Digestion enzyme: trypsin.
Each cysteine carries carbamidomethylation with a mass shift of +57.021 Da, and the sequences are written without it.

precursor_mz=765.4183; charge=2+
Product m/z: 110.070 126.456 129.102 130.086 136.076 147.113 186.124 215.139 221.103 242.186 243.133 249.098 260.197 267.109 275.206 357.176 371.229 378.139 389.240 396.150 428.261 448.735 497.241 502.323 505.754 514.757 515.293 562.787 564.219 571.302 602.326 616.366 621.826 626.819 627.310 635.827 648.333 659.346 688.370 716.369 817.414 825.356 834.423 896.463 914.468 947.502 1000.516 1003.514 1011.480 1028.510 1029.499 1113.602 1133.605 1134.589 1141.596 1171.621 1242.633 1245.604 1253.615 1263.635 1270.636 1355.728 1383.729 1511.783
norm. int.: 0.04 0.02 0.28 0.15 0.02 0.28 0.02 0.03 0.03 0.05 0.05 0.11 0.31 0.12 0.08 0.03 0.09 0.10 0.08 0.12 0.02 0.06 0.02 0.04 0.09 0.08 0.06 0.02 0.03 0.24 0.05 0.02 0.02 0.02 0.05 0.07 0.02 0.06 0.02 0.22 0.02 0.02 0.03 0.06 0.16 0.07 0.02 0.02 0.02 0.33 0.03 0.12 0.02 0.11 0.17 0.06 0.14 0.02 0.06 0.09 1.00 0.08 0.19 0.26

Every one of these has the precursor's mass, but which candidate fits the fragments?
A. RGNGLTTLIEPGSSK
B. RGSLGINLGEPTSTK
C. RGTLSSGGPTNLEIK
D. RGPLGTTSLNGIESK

RGTLSSGGPTNLEIK, candidate C. Matched b and y ions per candidate: 2 for A, 2 for B, 18 for C and 2 for D.

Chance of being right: 0.99
Assignments: 129.102 is y1-H2O; 130.086 is y1-NH3; 147.113 is y1; 215.139 is int. TL; 242.186 is y2-H2O; 243.133 is int. LE; 260.197 is y2; 357.176 is int. NLE; 371.229 is y3-H2O; 389.240 is y3; 428.261 is b4; 448.735 is b10-H2O++; 502.323 is y4; 505.754 is b11-H2O++; 514.757 is b11++; 515.293 is b5; 562.787 is b12-NH3++; 571.302 is b12++; 602.326 is b6; 616.366 is y5; 626.819 is b13-H2O++; 627.310 is b13-NH3++; 635.827 is b13++; 659.346 is b7; 688.370 is a8; 716.369 is b8; 896.463 is b10-H2O; 914.468 is b10; 1000.516 is a11; 1011.480 is b11-NH3; 1028.510 is b11; 1113.602 is a12; 1141.596 is b12; 1253.615 is b13-NH3; 1270.636 is b13; 1355.728 is y14-H2O; 1383.729 is b14